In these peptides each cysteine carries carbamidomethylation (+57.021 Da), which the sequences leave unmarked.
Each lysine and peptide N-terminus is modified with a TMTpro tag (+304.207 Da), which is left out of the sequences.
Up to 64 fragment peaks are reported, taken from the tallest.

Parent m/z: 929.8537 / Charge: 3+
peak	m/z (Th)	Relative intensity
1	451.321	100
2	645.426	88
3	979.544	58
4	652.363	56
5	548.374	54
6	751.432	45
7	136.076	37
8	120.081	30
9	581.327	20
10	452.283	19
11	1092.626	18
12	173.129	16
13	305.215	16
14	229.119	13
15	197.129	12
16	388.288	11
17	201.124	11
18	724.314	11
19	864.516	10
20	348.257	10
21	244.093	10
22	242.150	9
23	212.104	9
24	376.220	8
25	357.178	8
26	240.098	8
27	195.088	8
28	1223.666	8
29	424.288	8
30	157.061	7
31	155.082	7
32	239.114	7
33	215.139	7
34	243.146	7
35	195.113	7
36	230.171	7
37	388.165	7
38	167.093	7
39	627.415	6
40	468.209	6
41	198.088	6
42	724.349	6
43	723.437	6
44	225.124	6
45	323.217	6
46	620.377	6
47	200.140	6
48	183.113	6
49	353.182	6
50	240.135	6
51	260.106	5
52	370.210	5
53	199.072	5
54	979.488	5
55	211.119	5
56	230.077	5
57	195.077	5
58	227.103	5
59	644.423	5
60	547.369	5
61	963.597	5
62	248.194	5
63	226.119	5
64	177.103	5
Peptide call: FEAVLDLMQQLQDLGHPPK - secure
PTMs: only the fixed ones
Molecular formula: C114[13C]14H205N27[15N]4O35S
Monoisotopic mass: 2786.5286 Da
Error: +3.8 ppm
Bond coverage: 11 of 18
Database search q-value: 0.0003
Observed mass: 2786.539 Da
Labelled peaks: y1 451.321; y2 548.374; y3 645.426; y3^2 323.217; b1 452.283; b2 581.327; b3 652.363; b4 751.432; b5 864.516; b6 979.544; b7 1092.626; b8 1223.666; y3-H2O 627.415; a1 424.288; a4 723.437; internal GH-CO 167.093; internal GH 195.088; internal PP 195.113; internal LD-CO 201.124; internal LD 229.119; internal QL 242.150; internal QD 244.093; internal MQ 260.106; internal LQD 357.178; internal QQL 370.210; internal MQQ 388.165; imm. F 120.081; tag ion 305.215

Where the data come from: Sample organism: Rattus norvegicus. Whole brain lysed in urea, Lys-C and trypsin digestion, 11-plex or 16-plex TMT labelling, offline basic reversed-phase fractionation, acidic LC-MS/MS on Orbitrap Fusion. The digesting enzyme was trypsin. Instrument: Orbitrap Fusion, HCD.